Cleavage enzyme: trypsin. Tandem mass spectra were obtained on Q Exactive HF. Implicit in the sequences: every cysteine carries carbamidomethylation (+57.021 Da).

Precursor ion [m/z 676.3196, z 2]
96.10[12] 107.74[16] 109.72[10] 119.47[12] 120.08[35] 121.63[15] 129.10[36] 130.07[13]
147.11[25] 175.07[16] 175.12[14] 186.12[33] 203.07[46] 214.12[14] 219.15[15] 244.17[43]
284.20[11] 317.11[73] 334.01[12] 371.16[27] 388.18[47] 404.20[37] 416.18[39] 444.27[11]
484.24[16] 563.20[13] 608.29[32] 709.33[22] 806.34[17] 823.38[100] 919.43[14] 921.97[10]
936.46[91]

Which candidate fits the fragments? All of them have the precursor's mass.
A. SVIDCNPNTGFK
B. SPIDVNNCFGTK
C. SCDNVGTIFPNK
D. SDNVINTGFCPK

D = SDNVINTGFCPK. Matches (b and y ions) = 1 for A, 1 for B, 1 for C and 10 for D.

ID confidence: firm
Peak annotations:
147.11 y1
244.17 y2
404.20 y3
608.29 y5
709.33 y6
823.38 y7
936.46 y8
203.07 b2
317.11 b3
416.18 b4
129.10 y1-H2O
806.34 y7-NH3
919.43 y8-NH3
175.07 a2
388.18 a4
186.12 NV-CO internal
214.12 NV internal
120.08 imm F